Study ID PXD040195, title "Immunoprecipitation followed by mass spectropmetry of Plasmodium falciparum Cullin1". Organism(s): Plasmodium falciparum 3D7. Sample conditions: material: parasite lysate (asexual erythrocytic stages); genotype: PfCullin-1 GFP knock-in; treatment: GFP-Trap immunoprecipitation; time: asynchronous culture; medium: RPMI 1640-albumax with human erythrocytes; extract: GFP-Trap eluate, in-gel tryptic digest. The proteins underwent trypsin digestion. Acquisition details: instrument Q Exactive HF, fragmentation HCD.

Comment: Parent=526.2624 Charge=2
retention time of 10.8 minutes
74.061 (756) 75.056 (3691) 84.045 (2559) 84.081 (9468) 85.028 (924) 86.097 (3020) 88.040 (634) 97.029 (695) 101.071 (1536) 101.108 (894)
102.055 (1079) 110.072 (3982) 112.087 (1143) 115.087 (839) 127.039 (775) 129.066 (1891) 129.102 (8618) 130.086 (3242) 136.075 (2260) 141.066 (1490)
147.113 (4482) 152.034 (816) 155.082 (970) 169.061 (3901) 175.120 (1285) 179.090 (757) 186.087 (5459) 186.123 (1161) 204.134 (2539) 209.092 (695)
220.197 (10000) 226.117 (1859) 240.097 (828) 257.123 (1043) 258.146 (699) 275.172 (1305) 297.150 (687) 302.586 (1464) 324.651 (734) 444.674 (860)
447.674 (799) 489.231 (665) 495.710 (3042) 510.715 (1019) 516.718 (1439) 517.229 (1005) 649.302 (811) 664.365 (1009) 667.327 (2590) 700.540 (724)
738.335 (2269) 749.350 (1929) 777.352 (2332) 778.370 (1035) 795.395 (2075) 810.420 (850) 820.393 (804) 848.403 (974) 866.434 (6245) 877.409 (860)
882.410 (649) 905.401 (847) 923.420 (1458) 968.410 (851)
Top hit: GQAQLQEAGK and a sodium ion in place of a proton (+21.982 Da), position not fixed by the fragments, 90%
Protein match: Knob-associated histidine-rich protein (PF3D7_0202000, Q9TY99); Protein positions: 636-645; Species: Plasmodium falciparum
Peak identities: 147.113 -> y1, 204.134 -> y2, 275.172 -> y3, 795.395 -> y7, 866.434 -> y8, 186.087 -> b2, 257.123 -> b3, 777.352 -> b7, 905.401 -> b9, 129.102 -> y1-H2O, 130.086 -> y1-NH3, 186.123 -> y2-H2O, 258.146 -> y3-NH3, 778.370 -> y7-NH3, 489.231 -> y9-NH3(2+), 169.061 -> b2-NH3, 240.097 -> b3-NH3, 749.350 -> a7, 877.409 -> a9, 84.045 -> immonium Q-NH3, 84.081 -> immonium K-NH3, 86.097 -> immonium L/I, 101.071 -> immonium Q, 101.108 -> immonium K